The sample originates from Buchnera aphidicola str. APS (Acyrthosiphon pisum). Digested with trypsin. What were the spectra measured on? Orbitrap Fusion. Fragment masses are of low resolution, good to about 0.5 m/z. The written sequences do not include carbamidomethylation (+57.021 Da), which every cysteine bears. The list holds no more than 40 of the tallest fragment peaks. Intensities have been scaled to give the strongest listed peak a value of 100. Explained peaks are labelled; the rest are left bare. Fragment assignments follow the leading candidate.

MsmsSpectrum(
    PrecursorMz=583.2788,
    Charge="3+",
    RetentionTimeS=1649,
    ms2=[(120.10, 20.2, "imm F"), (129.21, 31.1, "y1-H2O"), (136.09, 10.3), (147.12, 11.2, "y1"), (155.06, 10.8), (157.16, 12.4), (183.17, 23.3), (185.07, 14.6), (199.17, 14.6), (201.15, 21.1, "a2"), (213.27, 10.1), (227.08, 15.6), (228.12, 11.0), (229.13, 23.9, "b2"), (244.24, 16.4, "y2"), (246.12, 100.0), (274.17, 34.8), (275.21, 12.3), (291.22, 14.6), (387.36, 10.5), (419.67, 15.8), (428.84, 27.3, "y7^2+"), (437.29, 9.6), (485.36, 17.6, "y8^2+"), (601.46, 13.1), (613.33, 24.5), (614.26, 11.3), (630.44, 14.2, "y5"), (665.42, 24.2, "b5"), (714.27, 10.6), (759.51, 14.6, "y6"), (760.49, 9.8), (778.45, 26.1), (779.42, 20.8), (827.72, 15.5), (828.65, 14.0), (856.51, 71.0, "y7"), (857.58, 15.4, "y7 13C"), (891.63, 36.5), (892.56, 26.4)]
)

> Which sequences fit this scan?
LDFECNIPEEEKPK, probability 0.99

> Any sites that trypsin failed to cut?
Missed sites: 0.

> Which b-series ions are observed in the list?
b2 and b5.

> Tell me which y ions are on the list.
y1, y2, y5, y6, y7 and y8.

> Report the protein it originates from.
Small heat shock protein ibp (ibp, P57640), residues 128 to 141.